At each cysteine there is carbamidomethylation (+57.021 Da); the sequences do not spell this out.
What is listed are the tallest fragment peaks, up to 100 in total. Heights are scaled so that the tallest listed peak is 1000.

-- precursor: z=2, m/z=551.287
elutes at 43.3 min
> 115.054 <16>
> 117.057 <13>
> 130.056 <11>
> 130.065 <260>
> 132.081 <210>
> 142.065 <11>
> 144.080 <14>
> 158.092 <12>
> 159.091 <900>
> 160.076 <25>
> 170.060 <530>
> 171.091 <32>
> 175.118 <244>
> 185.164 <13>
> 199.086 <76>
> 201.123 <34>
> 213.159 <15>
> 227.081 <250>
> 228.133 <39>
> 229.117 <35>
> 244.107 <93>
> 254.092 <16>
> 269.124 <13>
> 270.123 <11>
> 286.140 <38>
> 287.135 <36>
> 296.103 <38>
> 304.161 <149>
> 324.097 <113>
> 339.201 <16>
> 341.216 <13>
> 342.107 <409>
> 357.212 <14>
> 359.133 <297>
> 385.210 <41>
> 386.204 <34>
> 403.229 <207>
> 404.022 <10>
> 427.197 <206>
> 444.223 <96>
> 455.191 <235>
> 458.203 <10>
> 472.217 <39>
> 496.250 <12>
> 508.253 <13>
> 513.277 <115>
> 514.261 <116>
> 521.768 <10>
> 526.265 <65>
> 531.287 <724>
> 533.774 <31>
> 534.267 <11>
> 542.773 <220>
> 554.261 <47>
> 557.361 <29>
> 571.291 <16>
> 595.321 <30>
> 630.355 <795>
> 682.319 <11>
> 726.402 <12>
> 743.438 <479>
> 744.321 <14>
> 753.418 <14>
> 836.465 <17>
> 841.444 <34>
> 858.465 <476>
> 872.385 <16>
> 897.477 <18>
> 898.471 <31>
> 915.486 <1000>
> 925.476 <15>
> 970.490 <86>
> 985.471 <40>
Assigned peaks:
158.092  y(1)-17
159.091  Imm-W
175.118  y(1)
185.164  internal-LV-28
201.123  internal-DL-28
213.159  internal-LV
228.133  internal-VQ
229.117  internal-DL
244.107  b(2)
286.140  internal-GDL
287.135  y(2)-17
304.161  y(2)
341.216  internal-LVQ
359.133  b(3)
385.210  internal-GDLV
386.204  y(3)-17
403.229  y(3)
444.223  a(4)
472.217  b(4)
513.277  y(4)-18
514.261  y(4)-17
531.287  y(4)
542.773  parent-17^2
571.291  b(5)
630.355  y(5)
682.319  b(6)-17
743.438  y(6)
841.444  y(7)-17
858.465  y(7)
897.477  y(8)-18
915.486  y(8)
Rank 1: WGDLVQVER
Confidence: very high
Explained intensity: 68%
Backbone bonds with an ion: 8 of 8
Precursor neutral mass: 1100.559 Da
Stretches of unproven order: none

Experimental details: Derived from Homo sapiens. For digestion, trypsin was used. For these spectra the fragmentation method was HCD.